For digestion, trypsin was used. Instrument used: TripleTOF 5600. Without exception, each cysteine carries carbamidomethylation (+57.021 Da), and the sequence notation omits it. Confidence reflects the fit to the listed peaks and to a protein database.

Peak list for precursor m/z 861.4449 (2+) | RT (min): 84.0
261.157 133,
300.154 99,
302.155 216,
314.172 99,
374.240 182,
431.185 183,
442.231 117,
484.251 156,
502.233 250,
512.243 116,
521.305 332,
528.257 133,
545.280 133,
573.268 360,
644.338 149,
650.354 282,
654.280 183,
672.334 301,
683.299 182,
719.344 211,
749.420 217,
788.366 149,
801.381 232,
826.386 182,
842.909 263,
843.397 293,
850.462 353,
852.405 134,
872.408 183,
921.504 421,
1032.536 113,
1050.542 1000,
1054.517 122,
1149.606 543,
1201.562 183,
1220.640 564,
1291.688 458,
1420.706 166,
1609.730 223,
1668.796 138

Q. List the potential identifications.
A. MGLEAAVEATVEFLNK
Certainty: confident

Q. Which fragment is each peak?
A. 261.16: y2, 300.15: internal GLE, 302.16: b3, 314.17: internal LEA, 374.24: y3, 502.23: b5, 521.31: y4, 573.27: b6, 644.34: a7, 650.35: y5, 672.33: b7, 749.42: y6, 801.38: b8, 850.46: y7, 872.41: b9, 921.50: y8, 1032.54: y9-H2O, 1050.54: y9, 1054.52: b11-H2O, 1149.61: y10, 1201.56: b12, 1220.64: y11, 1291.69: y12, 1420.71: y13